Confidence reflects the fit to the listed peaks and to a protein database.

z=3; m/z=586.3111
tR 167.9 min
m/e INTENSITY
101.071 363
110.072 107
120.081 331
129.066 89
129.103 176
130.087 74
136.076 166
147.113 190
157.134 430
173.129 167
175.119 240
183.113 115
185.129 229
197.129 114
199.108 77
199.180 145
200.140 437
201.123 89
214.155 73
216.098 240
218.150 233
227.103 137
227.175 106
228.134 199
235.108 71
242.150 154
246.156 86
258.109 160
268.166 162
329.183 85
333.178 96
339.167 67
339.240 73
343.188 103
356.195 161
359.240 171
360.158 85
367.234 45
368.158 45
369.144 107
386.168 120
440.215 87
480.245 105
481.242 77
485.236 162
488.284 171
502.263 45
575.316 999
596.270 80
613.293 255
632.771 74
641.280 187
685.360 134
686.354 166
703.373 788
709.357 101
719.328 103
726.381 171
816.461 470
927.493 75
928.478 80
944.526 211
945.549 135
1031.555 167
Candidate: NLQEQISQLQSELAR (99%)
Modified residues: none; Formula: C73H125N23O27; Monoisotopic mass: 1755.9115 Da; Error: -0.0 ppm; Intensity explained: 69%; Backbone bonds with an ion: 13 of 14; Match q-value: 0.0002; Order not shown by the fragments: N1-L2
Fragment ions: [(175.119, "y1 +R"), (246.156, "y2 +A"), (359.240, "y3 +L"), (488.284, "y4 +E"), (575.316, "y5 +S"), (703.373, "y6 +Q"), (816.461, "y7 +L"), (944.526, "y8 +Q"), (1031.555, "y9 +S"), (228.134, "b2 +NL"), (356.195, "b3 +Q"), (485.236, "b4 +E"), (613.293, "b5 +Q"), (726.381, "b6 +I"), (685.360, "y6-H2O"), (686.354, "y6-NH3"), (343.188, "y6-H2O 2+"), (927.493, "y8-NH3"), (339.167, "b3-NH3"), (596.270, "b5-NH3"), (709.357, "b6-NH3"), (200.140, "a2"), (157.134, "internal LA-CO"), (173.129, "internal IS-CO"), (183.113, "internal IS-H2O"), (185.129, "internal LA"), (201.123, "internal IS"), (214.155, "internal LQ-CO"), (216.098, "internal SQ"), (242.150, "internal LQ"), (258.109, "internal QE"), (329.183, "internal QIS"), (368.158, "internal QEQ-H2O"), (386.168, "internal QEQ"), (101.071, "Imm-Q")]

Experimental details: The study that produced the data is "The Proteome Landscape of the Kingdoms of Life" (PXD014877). Recorded for this sample: organism: Gallus gallus; fraction: high-pH fraction 7. Peptides were produced with trypsin as the protease. MS/MS on Q Exactive, fragmentation by HCD.